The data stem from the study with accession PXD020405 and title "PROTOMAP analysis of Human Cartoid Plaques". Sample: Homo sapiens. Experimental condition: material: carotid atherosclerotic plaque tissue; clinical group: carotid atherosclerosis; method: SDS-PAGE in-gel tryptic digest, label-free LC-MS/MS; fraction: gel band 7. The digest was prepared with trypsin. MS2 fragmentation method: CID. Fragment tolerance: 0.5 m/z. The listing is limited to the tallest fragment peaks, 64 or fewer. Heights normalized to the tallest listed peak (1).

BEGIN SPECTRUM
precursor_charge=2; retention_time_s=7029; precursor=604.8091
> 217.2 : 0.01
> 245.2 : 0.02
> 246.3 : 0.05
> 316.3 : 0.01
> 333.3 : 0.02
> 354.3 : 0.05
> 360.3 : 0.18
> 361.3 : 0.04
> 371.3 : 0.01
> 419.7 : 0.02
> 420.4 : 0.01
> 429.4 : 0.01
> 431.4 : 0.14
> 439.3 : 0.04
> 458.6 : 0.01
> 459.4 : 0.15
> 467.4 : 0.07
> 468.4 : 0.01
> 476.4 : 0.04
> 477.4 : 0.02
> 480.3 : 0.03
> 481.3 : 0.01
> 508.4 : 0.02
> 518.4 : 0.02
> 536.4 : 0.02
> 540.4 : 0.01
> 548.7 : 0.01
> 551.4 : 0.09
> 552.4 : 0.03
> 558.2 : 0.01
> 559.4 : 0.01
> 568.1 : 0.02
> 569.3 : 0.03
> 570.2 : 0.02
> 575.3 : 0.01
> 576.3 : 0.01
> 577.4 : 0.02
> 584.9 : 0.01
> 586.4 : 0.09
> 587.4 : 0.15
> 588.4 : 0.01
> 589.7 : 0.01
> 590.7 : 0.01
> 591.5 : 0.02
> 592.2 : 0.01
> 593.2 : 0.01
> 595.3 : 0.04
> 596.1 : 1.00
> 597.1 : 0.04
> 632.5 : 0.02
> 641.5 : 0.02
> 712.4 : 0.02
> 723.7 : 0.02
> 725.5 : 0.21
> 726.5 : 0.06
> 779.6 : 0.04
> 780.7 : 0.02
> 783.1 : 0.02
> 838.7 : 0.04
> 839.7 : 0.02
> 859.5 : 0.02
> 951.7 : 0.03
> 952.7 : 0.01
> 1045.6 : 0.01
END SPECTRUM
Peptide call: QELLC[+71.0371]AFWK [leaning, 70%]
Matched peaks: 354.3 -> b3-NH3; 467.4 -> b4-NH3; 468.4 -> b4-NH3+i; 476.4 -> y7^2; 480.3 -> y3; 481.3 -> y3+i; 551.4 -> y4; 552.4 -> y4+i; 596.1 -> p-H2O^2; 712.4 -> b6-NH3; 725.5 -> y5; 726.5 -> y5+i; 838.7 -> y6; 839.7 -> y6+i; 859.5 -> b7-NH3; 951.7 -> y7; 952.7 -> y7+i